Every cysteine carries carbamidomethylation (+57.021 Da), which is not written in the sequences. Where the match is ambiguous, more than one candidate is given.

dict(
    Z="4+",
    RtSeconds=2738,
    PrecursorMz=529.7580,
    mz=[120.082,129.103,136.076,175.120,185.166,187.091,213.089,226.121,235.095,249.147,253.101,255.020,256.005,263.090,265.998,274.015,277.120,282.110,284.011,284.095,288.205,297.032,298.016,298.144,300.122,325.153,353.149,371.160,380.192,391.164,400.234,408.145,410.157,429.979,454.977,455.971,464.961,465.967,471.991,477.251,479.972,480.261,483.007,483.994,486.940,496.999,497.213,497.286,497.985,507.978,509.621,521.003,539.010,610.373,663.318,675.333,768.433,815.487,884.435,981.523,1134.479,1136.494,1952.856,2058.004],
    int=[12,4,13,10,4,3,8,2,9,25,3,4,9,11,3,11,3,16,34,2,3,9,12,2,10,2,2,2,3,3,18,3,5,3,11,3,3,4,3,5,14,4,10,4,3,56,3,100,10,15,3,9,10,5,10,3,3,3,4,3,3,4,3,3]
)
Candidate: MMFPPPGQSYPDSALPPQR
Chance of being right: 0.90
Could also be: none
Modifications: none | Bond coverage: 9 of 18 | Precursor neutral mass: 2115.003 Da | Residues the ladder does not order: P4-Y10, P11-D12, S13-A14, P17-Q18
Peak identities: y4 at 497.286, y18^4 at 496.999, y4^2 at 249.147, y3 at 400.234, int PDS-18 at 282.110, imm Y at 136.076, imm F at 120.082, b2 at 263.090, int PDS at 300.122, y1 at 175.120, a2 at 235.095, int PPPGQ at 477.251, y5 at 610.373, b3 at 410.157, y4-17 at 480.261, b10 at 1136.494, y7 at 768.433, int PDSA at 371.160

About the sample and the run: Taxon: Homo sapiens. Digestion: trypsin. Which fragmentation method? HCD.